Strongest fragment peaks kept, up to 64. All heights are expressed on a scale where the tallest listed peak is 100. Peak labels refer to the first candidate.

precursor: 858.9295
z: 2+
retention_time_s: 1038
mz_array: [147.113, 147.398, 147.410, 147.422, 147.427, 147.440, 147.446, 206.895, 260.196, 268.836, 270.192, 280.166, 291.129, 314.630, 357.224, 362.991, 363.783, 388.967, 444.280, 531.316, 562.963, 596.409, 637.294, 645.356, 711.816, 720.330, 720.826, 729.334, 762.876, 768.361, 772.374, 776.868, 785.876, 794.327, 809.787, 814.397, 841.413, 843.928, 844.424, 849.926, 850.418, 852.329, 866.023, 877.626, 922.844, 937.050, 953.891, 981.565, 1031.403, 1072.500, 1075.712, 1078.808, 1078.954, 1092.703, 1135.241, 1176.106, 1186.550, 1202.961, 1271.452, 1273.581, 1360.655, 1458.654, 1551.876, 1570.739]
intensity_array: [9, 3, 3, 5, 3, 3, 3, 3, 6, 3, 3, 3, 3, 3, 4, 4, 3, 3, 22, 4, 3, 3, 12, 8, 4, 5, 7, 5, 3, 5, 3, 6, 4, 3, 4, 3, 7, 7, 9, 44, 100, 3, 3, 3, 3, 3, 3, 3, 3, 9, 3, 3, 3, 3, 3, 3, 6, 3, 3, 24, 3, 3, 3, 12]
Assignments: {"147.113": "y1", "260.196": "y2", "444.280": "y4", "531.316": "y5", "645.356": "y6", "270.192": "b2", "357.224": "b3", "1072.500": "b10", "1186.550": "b11", "1273.581": "b12", "637.294": "b12²⁺", "729.334": "b14²⁺", "1570.739": "b15", "785.876": "b15²⁺", "772.374": "y15-NH3²⁺", "720.330": "b14-H2O²⁺", "720.826": "b14-NH3²⁺", "776.868": "b15-H2O²⁺", "849.926": "parent-H2O²⁺", "850.418": "parent-NH3²⁺"}
Call: RLSPSNSSNENSPSIK
Assignment confidence: 0.90
PTMs: none
Formula: C69H117N23O28
Mass error: +0.4 ppm
Explained intensity: 66%
Bond coverage: 7 of 15

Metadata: The sample: run type: standard. Spectra were acquired by HCD fragmentation. These are synthetic peptides, not a digest.